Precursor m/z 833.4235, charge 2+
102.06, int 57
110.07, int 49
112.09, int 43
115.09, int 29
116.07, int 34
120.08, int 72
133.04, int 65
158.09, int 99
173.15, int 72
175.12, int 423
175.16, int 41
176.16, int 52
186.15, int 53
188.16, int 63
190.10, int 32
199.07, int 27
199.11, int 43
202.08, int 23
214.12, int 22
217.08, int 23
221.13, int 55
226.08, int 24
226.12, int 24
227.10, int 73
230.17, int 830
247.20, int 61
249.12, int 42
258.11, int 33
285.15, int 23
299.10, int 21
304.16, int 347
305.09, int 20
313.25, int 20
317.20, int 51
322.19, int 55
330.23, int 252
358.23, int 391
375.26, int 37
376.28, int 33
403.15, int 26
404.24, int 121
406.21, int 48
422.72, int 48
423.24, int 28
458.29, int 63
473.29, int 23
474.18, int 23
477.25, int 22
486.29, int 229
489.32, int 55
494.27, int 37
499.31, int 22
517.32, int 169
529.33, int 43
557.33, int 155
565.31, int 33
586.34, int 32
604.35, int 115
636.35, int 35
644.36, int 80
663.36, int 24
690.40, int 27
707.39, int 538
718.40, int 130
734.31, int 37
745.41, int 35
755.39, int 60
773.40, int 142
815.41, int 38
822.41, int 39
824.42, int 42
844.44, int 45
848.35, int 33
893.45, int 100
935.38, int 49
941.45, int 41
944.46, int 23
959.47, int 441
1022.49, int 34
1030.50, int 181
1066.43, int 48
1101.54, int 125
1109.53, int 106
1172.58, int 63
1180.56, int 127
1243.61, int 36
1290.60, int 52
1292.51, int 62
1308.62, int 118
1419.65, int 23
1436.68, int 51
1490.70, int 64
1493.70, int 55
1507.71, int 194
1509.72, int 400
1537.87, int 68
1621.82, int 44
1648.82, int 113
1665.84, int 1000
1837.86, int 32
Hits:
1) [+229.1629]-QQASEADAAAATFR, 99%
Formula: C67[13C]4H113N20[15N]O25; Calculated mass: 1664.8321 Da; Intensity explained: 65%; Species: Homo sapiens; Observed mass: 1664.832 Da
Interpreted peaks: p at 1665.84, tag ion at 230.17, y7 at 707.39, b7 at 959.47, y1 at 175.12, b1 at 358.23, a1 at 330.23, b2 at 486.29, b8 at 1030.50, b3 at 557.33, b5 at 773.40, y12 at 1180.56, b9 at 1101.54, y13 at 1308.62, y11 at 1109.53, y9 at 893.45, y1-NH3 at 158.09, b4 at 644.36, imm. F at 120.08, b10 at 1172.58, a2 at 458.29, b5-H2O at 755.39, imm. E at 102.06, y2 at 322.19, int TF-CO at 221.13, y3-NH3 at 406.21, b6 at 844.44, a3 at 529.33, imm. R-NH3 at 112.09, p-H2O 2+ at 824.42, int TF at 249.12, b7-H2O at 941.45, y8 at 822.41, y4 at 494.27, b11 at 1243.61, y6 at 636.35, a5 at 745.41, y10 at 1022.49, int ADA at 258.11, y5 at 565.31, y3 at 423.24, int SE-H2O at 199.07, int SEAD at 403.15, int SE at 217.08, y4-NH3 at 477.25, int AAA at 214.12

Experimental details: Biological source: Homo sapiens. Sample conditions: strain: iPSC line with NKX2-1 GFP and SFTPC tdTomato reporters; material: iPSC-derived alveolar epithelial type 2 cells; genotype: doxycycline-inducible KRAS G12D in AAVS1; extract: whole proteome; tmt mix: doxycycline vs vehicle. Peptides were produced with trypsin as the protease. MS used: Q Exactive HF-X. The software merged each recognised isotope cluster into one peak at charge 1.